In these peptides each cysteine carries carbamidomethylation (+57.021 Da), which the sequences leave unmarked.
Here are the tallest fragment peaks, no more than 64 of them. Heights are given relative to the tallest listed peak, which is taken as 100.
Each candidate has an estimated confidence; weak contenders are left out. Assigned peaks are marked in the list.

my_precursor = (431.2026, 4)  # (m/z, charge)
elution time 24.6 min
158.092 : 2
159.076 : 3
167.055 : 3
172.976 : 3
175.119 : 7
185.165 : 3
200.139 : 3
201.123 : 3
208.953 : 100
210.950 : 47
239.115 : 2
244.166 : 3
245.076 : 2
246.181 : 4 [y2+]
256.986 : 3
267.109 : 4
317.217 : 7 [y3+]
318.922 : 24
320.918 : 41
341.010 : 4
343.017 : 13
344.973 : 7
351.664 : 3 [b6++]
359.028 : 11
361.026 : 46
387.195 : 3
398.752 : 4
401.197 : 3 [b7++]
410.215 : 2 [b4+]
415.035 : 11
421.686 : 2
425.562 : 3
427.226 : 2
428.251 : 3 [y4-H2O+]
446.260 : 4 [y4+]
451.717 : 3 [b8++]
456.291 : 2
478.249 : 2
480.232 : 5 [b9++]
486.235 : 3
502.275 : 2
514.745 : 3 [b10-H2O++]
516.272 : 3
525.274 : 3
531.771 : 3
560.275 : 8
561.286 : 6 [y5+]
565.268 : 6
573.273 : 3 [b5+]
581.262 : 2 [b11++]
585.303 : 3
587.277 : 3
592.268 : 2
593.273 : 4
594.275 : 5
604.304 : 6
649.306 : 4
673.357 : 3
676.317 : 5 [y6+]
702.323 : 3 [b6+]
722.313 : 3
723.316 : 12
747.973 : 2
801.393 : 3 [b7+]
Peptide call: SKGHYEVTGSDDEAVK
Confidence: fairly high
Cleavages seen: 11 of 15
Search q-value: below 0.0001
Stretches of unproven order: S1-H4, V15-K16

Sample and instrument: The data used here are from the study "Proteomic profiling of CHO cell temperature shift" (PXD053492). Organism: Cricetulus griseus. Recorded for this sample: strain: CHO-K1 (monoclonal antibody producing); material: cells; medium: SFM-II; treatment: temperature shift to 31 °C. The digest was prepared with trypsin. Setup: Orbitrap Eclipse, HCD.